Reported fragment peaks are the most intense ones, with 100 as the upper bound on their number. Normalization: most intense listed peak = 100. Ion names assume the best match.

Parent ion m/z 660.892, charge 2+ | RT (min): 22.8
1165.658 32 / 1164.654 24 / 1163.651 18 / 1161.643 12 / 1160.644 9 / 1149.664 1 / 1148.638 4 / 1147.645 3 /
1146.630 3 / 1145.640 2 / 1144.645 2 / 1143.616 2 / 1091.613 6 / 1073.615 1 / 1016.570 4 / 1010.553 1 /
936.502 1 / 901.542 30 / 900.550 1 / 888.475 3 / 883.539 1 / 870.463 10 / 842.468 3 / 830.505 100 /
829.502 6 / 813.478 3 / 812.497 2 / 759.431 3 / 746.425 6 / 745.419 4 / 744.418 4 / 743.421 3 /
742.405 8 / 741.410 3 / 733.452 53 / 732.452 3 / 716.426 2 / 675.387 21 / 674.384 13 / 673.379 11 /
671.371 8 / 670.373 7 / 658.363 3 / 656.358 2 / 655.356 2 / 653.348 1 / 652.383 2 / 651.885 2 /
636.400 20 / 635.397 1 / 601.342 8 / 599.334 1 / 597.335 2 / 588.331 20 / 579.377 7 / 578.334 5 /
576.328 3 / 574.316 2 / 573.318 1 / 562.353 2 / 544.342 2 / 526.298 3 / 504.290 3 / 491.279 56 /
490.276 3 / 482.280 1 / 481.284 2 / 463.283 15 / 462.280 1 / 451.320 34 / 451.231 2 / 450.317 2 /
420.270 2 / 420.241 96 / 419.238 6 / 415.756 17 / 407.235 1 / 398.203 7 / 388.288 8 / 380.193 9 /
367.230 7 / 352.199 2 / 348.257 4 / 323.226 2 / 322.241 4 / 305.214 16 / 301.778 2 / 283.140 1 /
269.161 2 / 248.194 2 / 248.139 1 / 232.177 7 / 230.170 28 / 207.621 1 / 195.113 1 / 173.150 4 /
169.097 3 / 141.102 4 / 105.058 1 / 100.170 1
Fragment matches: y1 +K(tmtpro) (451.320), y2 +Q (579.377), y3 +G (636.400), y4 +P (733.452), y4 2+ (367.230), y5 +P (830.505), y5 2+ (415.756), y6 +A (901.542), b1 +(tmtpro)-D (420.241), b2 +A (491.279), b3 +P (588.331), b5 +PG (742.405), b6 +Q (870.463), y2-NH3 (562.353), y4-NH3 (716.426), y5-NH3 (813.478), a2 (463.283), a6 (842.468), parent-H2O 2+ (651.885), parent-NH3 2+ (652.383), int. AP-CO (141.102), int. AP (169.097), int. PP (195.113), int. PGQ (283.140), int. PPGQ (380.193), tag ion (305.214)
Match: (tmtpro)-DAPPGQK(tmtpro) (confidence 0.99)
Modifications: a TMTpro tag on the N-terminus and a TMTpro tag on K7
Elemental formula: C46[13C]14H99N11[15N]4O17
Calculated mass: 1319.7694 Da
Share of listed intensity explained: 59%
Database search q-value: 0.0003
Protein's organism: Arabidopsis thaliana
Measured neutral mass: 1319.769 Da
Order not fixed by the main ion series: none

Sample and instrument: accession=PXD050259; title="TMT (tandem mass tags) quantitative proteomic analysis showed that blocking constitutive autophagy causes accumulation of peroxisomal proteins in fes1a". The sample derives from Arabidopsis thaliana. Nine-day-old seedlings were lysed in SDT buffer, digested with trypsin by FASP, and 100 µg peptides per sample were TMT-labelled. The pooled peptides were fractionated and analysed by LC-MS/MS on a Q Exactive HF. Recorded for this sample: material: seedlings; medium: MS solid medium. The protein sample was treated with trypsin for digestion. MS instrument: Q Exactive HF | fragmentation: HCD.